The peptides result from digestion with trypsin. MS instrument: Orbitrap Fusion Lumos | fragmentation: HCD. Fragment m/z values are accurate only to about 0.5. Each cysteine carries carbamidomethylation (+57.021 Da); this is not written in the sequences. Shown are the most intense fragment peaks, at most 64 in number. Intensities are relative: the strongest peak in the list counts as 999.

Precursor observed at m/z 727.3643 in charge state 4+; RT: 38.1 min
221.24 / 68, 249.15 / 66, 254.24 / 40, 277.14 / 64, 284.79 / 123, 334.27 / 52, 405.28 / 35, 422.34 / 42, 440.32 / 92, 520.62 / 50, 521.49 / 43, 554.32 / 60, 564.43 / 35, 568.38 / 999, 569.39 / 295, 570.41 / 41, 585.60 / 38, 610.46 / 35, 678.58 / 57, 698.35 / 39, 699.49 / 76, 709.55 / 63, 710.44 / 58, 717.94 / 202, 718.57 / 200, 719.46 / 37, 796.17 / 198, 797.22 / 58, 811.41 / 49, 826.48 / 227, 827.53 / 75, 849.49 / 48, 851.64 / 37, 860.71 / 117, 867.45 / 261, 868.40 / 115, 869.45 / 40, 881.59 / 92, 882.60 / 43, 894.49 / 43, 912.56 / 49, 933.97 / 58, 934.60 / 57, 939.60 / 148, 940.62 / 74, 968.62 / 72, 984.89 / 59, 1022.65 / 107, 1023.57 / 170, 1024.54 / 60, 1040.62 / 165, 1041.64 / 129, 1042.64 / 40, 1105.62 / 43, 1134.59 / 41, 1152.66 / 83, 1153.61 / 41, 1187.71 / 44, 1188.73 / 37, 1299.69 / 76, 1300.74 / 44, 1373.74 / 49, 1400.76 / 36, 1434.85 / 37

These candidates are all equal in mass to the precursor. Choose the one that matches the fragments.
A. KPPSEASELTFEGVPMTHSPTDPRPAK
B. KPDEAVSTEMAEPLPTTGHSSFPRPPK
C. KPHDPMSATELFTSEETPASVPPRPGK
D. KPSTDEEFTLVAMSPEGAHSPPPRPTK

KPPSEASELTFEGVPMTHSPTDPRPAK, candidate A. The matched b and y ions number 19 for A, 3 for B, 4 for C and 5 for D.

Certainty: near certain
Fragment assignments: y5 568.38, y5 iso1 569.39, b8 826.48, y13++ 717.94, y15++ 796.17, b10-NH3 1023.57, b10 1040.62, b9 939.60, b10 iso1 1041.64, y5++ 284.79, y16++ 860.71, b10-H2O 1022.65, y8 881.59, b12-NH3 1299.69, b8 iso1 827.53, b9 iso1 940.62, y9 968.62, b10-NH3 iso1 1024.54, y17++ 933.97, b13 1373.74, b11 1187.71, b12-NH3 iso1 1300.74, y8 iso1 882.60, y13 1434.85, b6 610.46